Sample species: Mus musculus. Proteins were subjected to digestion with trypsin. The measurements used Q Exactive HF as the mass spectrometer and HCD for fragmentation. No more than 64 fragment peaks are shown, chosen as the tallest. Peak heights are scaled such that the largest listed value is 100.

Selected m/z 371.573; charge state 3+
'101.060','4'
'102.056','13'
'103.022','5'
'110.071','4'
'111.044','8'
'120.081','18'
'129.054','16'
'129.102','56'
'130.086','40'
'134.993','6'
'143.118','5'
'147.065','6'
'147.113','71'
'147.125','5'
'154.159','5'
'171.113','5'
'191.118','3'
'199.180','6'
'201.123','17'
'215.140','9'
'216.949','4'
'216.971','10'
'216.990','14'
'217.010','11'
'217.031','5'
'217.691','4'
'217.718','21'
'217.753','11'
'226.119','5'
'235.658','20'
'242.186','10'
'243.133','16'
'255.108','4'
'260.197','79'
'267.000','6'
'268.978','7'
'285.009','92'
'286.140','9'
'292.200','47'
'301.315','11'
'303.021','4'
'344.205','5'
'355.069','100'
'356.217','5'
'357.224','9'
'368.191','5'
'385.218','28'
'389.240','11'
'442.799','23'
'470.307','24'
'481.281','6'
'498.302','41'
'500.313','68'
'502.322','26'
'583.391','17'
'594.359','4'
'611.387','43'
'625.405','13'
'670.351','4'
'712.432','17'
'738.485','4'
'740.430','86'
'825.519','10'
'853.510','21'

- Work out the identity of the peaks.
  y1 147.113
y2 260.197
y3 389.240
y4 502.322
y7^2 442.799
y8^2 500.313
b3 385.218
b4 498.302
b5 611.387
b7 853.510
y1-H2O 129.102
y1-NH3 130.086
y2-H2O 242.186
b3-NH3 368.191
b4-NH3 481.281
b5-NH3 594.359
a2 201.123
a3 357.224
a4 470.307
a5 583.391
a7 825.519
int. ILE 356.217
E immonium 102.056

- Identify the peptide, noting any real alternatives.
  IDRLILELK (confident, 99%)

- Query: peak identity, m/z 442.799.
  m/z 442.799 is y7^2: the last 7 residues (RLILELK), charge 2+.

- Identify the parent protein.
  116 kDa U5 small nuclear ribonucleoprotein component (Eftud2, O08810), residues 259 to 267.

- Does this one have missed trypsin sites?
  1; cleavage was missed after R3.